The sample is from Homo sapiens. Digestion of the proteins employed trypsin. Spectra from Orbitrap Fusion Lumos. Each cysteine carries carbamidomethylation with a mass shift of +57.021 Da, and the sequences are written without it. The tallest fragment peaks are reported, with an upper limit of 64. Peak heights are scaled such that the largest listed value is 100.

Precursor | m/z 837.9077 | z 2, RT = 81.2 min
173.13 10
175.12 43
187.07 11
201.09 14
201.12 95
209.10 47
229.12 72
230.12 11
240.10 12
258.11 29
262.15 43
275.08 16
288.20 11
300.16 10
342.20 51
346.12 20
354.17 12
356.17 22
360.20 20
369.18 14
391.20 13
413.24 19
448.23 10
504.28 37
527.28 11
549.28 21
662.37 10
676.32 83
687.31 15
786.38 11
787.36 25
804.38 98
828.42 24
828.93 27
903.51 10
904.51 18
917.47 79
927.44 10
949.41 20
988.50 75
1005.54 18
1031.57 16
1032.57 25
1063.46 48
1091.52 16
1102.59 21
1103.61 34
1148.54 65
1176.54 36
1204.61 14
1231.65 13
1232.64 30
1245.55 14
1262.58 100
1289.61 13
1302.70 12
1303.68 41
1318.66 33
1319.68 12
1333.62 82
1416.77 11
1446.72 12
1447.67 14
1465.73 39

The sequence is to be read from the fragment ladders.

The precursor m/z of 837.9077 at charge 2+ translates to a neutral mass of 1673.801 Da.

y series read C-terminus first; origin at water plus a proton (19.018):
y1 175.12: +156.10 = R
y2 262.15: +87.03 = S
y3 391.20: +129.05 = E
y4 504.28: +113.08 = L/I
y6 676.32: +172.04 = a gap that could be D + G
y7 804.38: +128.06 = Q
y8 917.47: +113.09 = L/I
y9 988.50: +71.03 = A
y10 1148.54: +160.04 = C(+57.02)
y11 1262.58: +114.04 = N
y12 1333.62: +71.04 = A
What is left from the last y ion to MH+: 341.19 = an unread stretch

With a proton (1.007) as the starting point, the b ladder from the N-terminus reads:
b2 229.12: +228.11 = a gap that could be D + L/I, or E + V, or M + P
b3 342.20: +113.08 = L/I
b4 413.24: +71.04 = A
b5 527.28: +114.04 = N
b6 687.31: +160.03 = C(+57.02)

So far the sequence reads {228.11}LANCALQ{172.04}LESR, with masses in place of the unread parts. Read L as L or I.

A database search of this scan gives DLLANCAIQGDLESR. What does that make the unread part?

228.11: DL, 228.111 by calculation
172.04: GD, 172.048 by calculation
Calculated mass 1673.804 Da; observed 1673.801 Da.

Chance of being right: 99%
Peak identities: y1 = 175.12; a2 = 201.12; b2 = 229.12; y2 = 262.15; internal NC = 275.08; b3 = 342.20; internal ANC = 346.12; y3 = 391.20; b4 = 413.24; y4 = 504.28; b5 = 527.28; y6 = 676.32; b6 = 687.31; y7-H2O = 786.38; y7-NH3 = 787.36; y7 = 804.38; y8 = 917.47; y9 = 988.50; y10 = 1148.54; y11-NH3 = 1245.55; y11 = 1262.58; y12 = 1333.62
Apparently also in the isolation window: QEIAEAQQLITICR/2 at m/z 836.94, with b2 = 258.11; y3 = 448.23; y4 = 549.28; y7 = 903.51; y10 = 1231.65